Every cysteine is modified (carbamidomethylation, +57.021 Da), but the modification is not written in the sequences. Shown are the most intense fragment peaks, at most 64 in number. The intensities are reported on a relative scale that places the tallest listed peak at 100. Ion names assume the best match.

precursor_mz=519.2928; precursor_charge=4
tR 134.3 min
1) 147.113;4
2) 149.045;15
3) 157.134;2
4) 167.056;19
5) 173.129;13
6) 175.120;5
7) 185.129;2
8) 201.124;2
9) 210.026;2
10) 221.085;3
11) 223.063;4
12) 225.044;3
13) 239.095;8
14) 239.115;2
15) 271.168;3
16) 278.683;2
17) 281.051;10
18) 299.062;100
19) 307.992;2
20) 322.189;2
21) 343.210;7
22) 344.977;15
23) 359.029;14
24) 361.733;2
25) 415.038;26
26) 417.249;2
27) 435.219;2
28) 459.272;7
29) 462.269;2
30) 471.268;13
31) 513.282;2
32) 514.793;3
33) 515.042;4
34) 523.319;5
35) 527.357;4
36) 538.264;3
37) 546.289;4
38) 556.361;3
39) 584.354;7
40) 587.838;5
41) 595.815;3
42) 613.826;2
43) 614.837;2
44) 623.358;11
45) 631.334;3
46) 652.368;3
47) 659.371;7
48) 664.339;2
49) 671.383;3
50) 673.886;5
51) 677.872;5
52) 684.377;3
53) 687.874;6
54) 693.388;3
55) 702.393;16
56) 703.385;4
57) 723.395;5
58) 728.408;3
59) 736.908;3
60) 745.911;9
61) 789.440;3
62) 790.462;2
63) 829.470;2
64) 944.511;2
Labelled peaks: 175.120 (y(1) +R) | 459.272 (y(7)(2+)) | 523.319 (y(8)(2+) +K) | 587.838 (y(9)(2+) +E) | 623.358 (y(10)(2+) +A) | 673.886 (y(11)(2+) +T) | 702.393 (y(12)(2+) +G) | 745.911 (y(13)(2+) +S) | 471.268 (b(4)) | 584.354 (b(5) +L) | 671.383 (b(6) +S) | 728.408 (b(7) +G) | 693.388 (y(12)-H2O(2+)) | 736.908 (y(13)-H2O(2+)) | 556.361 (a(5)) | 514.793 (p-H2O(4+)) | 515.042 (p-NH3(4+))
Assignment: VRTNLSGTAEKPRLNVYR
How sure: firm
Modifications: none | Theoretical neutral mass: 2073.1443 Da | Matched intensity: 24% | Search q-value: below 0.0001 | Protein match: Large ribosomal subunit protein uL18 (rplR, Q99S37) | Protein positions: 18-35 | Organism: Staphylococcus aureus | Measured neutral mass: 2073.142 Da

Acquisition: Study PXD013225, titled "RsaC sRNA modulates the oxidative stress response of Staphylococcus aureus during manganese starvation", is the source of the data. The sample under study is from Staphylococcus aureus. The sample: material: cytoplasmic proteins; method: label-free nanoLC-MS/MS. Protease for the digest: trypsin.